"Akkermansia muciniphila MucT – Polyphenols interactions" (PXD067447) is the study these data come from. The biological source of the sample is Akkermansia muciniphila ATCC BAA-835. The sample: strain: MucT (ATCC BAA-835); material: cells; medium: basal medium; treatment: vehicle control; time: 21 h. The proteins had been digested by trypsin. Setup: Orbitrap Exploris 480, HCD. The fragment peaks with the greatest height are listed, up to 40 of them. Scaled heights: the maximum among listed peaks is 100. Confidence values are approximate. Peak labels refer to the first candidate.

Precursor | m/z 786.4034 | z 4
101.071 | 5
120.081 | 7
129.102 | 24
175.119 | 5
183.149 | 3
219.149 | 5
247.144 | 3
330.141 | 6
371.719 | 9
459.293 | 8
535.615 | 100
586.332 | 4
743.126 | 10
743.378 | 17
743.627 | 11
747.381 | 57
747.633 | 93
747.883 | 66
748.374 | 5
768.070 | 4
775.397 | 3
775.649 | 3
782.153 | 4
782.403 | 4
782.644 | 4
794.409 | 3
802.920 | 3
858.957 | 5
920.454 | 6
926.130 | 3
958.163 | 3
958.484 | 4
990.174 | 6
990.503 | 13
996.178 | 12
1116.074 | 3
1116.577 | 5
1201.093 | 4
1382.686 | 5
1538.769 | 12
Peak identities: [(129.10, "a2"), (175.12, "y1"), (371.72, "y7^2+"), (535.62, "y14^3+"), (586.33, "y6"), (747.38, "y26^4+"), (747.63, "y26^4+ isotope"), (747.88, "y26^4+ 2nd isotope"), (768.07, "y20^3+"), (782.15, "precursor-17^4+"), (782.40, "precursor-17^4+ isotope"), (794.41, "y14-17^2+"), (802.92, "y14^2+"), (920.45, "b16-18^2+"), (926.13, "y24^3+"), (990.17, "b27^3+"), (990.50, "b27^3+ isotope"), (996.18, "y26^3+"), (1201.09, "b21^2+"), (1538.77, "b14")]
Leading candidate: GVPLEETDERILADYRVPMTDRGPSVAR (fairly confident)
Elemental formula: C134H220N40O45S
Calculated monoisotopic mass: 3141.5877 Da
Mass error: -1.0 ppm
Protein match: oligopeptidase A (Amuc_2167, B2UPU6)